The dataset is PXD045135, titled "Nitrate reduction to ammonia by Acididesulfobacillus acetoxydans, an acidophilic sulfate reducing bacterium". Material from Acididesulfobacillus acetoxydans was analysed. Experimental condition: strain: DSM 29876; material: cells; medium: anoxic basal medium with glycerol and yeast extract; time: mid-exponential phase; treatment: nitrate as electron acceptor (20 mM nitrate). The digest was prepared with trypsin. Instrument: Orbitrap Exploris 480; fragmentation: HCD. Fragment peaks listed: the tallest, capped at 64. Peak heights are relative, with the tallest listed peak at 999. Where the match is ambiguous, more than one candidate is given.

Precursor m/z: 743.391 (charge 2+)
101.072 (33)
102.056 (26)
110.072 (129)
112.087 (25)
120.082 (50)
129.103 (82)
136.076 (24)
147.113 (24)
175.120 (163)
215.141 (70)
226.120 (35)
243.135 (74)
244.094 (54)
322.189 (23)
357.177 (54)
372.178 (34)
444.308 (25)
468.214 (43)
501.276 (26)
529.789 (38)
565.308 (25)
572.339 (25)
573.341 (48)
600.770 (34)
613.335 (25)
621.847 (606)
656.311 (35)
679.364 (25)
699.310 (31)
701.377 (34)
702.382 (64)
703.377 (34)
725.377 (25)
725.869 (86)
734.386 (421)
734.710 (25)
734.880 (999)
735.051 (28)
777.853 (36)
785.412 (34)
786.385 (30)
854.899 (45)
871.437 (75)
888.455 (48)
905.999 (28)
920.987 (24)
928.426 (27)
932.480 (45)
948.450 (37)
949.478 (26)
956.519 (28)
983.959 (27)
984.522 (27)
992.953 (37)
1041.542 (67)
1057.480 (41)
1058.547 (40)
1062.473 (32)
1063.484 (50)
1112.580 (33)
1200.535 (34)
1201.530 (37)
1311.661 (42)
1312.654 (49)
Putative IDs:
  QDLAGLGEEELRR (high)
Molecular formula: C61H104N20O23 | Cleavages seen: 10 of 12 | Species: Acididesulfobacillus acetoxydans | Measured neutral mass: 1484.767 Da | Order not shown by the fragments: G7-E8, L11-R12
Fragment assignments: y1 at 175.120; y3 at 444.308; y4 at 573.341; y5 at 702.382; y7 at 888.455; y8 2+ at 501.276; y9 at 1058.547; y9 2+ at 529.789; y10 2+ at 565.308; y11 2+ at 621.847; y12 2+ at 679.364; b2 at 244.094; b3 at 357.177; b12 at 1311.661; y7-NH3 at 871.437; y8-NH3 at 984.522; y9-NH3 at 1041.542; y10-NH3 at 1112.580; y11-NH3 2+ at 613.335; b5-NH3 at 468.214; a1 at 101.072; precursor-H2O 2+ at 734.386; precursor-NH3 2+ at 734.880; int. EL-CO at 215.141; int. EL at 243.135; int. EEL at 372.178; Imm-E at 102.056; Imm-R-NH3 at 112.087; b12 M+1 at 1312.654